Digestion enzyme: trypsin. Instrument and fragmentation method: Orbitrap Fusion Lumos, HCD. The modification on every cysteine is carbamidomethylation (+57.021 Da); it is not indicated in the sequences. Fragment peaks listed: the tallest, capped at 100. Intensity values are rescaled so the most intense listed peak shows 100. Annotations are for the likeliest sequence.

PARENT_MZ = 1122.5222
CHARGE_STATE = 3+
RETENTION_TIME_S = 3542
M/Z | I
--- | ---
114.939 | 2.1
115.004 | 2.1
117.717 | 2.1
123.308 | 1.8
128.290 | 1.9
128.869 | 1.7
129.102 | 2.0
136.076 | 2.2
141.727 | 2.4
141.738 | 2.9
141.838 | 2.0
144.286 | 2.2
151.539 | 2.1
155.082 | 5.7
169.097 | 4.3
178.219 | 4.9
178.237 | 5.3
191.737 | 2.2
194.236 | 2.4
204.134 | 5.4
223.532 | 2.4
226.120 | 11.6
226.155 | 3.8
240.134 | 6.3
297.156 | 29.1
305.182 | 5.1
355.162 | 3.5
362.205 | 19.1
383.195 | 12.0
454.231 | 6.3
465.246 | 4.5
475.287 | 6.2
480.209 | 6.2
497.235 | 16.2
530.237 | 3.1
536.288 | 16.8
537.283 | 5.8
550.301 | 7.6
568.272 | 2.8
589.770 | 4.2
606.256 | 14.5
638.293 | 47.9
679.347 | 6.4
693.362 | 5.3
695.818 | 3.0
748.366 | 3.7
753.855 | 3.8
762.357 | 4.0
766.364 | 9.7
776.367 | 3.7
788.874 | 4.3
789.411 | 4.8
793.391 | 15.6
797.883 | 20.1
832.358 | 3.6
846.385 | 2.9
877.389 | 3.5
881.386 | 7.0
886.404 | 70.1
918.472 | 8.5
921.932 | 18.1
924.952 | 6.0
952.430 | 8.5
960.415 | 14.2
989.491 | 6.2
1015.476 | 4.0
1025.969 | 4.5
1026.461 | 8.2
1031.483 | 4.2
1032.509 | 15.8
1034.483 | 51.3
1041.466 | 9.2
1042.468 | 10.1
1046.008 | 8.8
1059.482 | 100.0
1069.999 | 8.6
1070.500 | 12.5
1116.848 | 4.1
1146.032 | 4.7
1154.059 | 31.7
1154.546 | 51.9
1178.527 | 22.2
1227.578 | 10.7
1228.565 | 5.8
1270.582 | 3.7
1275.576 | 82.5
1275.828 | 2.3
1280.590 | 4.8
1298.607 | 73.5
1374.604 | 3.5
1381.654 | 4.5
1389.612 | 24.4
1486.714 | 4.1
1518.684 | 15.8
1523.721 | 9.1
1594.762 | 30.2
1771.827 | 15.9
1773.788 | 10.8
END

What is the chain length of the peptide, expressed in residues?
The peptide is 32 residues long.

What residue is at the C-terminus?
That is lysine (K).

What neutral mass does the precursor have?
3364.545 Da. Working: subtract the proton mass 1.00728 from the m/z, then multiply by 3.

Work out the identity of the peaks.
204.134 → y2
305.182 → y3
362.205 → y4
475.287 → y5
766.364 → y7
881.386 → y8
952.430 → y9
1178.527 → y11
589.770 → y11++
1275.576 → y12
638.293 → y12++
1389.612 → y13
1518.684 → y14
1771.827 → y17
886.404 → y17++
921.932 → y18++
1034.483 → y20++
1069.999 → y21++
1154.059 → y23++
606.256 → b5
832.358 → b7
960.415 → b8
1059.482 → b9
530.237 → b9++
1227.578 → b11
1298.607 → b12
1523.721 → b14
762.357 → b14++
1594.762 → b15
797.883 → b15++
1046.008 → b20++
129.102 → y1-H2O
877.389 → y17-H2O++
1025.969 → y20-NH3++
1486.714 → y29-H2O++
1041.466 → b9-H2O
1042.468 → b9-NH3
1280.590 → b12-H2O
753.855 → b14-NH3++
788.874 → b15-H2O++
1031.483 → a9
1116.848 → parent-NH3+++
155.082 → internal PG
169.097 → internal PA
226.120 → internal PQ
240.134 → internal PAA
297.156 → internal APQ
355.162 → internal PEQ
383.195 → internal PGVE
454.231 → internal PEQV
465.246 → internal PAAPQ
497.235 → internal PGVEN
536.288 → internal PAAPQA
550.301 → internal PQAPGV
1070.500 → y21++ isotope

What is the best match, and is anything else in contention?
{"KCSETPEQVPAAPQAPGVENPPEADCMIGTGK": "99%"}

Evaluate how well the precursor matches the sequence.
Theoretical m/z 1122.5197; mass error +2.2 ppm.

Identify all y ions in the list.
y2, y3, y4, y5, y7, y8, y9, y11, y12, y13, y14, y17, y18, y20, y21 and y23.

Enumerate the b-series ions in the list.
b5, b7, b8, b9, b11, b12, b14, b15 and b20.